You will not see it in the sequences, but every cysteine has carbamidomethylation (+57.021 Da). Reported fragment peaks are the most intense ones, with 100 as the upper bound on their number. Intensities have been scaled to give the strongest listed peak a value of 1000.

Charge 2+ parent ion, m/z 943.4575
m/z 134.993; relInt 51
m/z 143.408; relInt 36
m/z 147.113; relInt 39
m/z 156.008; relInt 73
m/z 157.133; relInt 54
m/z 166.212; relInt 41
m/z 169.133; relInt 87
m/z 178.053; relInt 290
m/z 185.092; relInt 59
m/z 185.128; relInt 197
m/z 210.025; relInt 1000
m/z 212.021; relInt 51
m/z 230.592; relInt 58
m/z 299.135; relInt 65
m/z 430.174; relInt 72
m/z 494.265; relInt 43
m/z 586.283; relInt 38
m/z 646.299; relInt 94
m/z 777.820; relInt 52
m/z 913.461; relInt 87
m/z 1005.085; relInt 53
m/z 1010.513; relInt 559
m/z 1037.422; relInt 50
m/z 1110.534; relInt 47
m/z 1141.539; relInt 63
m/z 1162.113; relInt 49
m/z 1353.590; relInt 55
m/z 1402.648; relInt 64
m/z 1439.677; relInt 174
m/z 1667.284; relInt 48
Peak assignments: 147.113 -> y1, 157.133 -> a2, 185.128 -> b2, 299.135 -> PSN internal, 430.174 -> PSNM internal, 646.299 -> y6, 913.461 -> y9, 1010.513 -> y10, 1141.539 -> y11, 1439.677 -> y14
Putative peptide: IAFDPSNMPPGIEASPDK (probable, 90%)
Mods: none
Theoretical neutral mass: 1884.8928 Da
Error: +4.1 ppm
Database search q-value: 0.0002
Taxon: Homo sapiens

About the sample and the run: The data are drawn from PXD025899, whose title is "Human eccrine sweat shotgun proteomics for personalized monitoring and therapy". The origin of the sample is Homo sapiens. Conditions of this sample: run type: pooled QC. The digest was prepared with trypsin. MS2 spectra: HCD, acquired on Q Exactive Plus.